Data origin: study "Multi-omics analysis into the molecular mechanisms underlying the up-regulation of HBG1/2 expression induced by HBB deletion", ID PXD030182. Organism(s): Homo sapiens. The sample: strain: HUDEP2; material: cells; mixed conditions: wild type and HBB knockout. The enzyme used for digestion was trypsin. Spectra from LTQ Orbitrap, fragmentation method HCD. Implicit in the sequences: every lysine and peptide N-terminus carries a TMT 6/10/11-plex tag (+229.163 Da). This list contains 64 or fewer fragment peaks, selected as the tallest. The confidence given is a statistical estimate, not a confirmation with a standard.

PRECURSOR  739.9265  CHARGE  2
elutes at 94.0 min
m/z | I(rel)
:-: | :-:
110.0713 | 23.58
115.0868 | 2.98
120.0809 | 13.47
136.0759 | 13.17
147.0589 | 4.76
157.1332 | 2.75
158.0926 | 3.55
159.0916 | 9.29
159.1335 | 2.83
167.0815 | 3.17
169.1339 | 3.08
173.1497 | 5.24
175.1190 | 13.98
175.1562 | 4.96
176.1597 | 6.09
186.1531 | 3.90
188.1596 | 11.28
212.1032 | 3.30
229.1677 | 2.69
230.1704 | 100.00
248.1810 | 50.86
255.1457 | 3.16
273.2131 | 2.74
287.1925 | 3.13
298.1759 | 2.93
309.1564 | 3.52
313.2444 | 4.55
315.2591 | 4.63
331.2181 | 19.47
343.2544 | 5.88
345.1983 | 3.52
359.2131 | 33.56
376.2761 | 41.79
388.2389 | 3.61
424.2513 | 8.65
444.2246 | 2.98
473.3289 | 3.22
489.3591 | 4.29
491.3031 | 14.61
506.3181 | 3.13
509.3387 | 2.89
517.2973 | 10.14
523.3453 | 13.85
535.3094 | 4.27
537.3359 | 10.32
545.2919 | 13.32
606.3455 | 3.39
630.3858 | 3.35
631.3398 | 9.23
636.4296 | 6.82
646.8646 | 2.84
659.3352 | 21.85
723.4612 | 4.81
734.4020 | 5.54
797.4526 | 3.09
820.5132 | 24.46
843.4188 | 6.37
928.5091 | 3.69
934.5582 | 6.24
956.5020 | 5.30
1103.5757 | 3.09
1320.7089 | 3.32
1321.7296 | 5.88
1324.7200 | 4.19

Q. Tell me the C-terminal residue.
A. Lysine, symbol K.

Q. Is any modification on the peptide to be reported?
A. No, none to report.

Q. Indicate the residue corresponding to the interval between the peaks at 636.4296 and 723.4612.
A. They sit 87.0316 apart, and that matches serine (S) (residue mass 87.0320).

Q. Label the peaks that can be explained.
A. Imm-F (120.08), Imm-W (159.09), cleaved tag (230.17), internal PSL (298.18), a1 (331.22), b1 (359.21), y1 (376.28), y2-NH3 (506.32), a2 (517.30), y2 (523.35), b2 (545.29), a3 (631.34), y3 (636.43), b3 (659.34), y4 (723.46), y5 (820.51), b5 (843.42), a6 (928.51), y6 (934.56), b6 (956.50), b7 (1103.58)

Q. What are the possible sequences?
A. {"EWNPSLFK": "confident, 99%"}

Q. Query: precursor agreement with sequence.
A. Expected m/z 739.9240; deviation +3.3 ppm.

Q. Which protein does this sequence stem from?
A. Multidrug resistance-associated protein 1 (ABCC1, P33527), residues 308 to 315.

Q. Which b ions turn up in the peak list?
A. b1, b2, b3, b5, b6 and b7.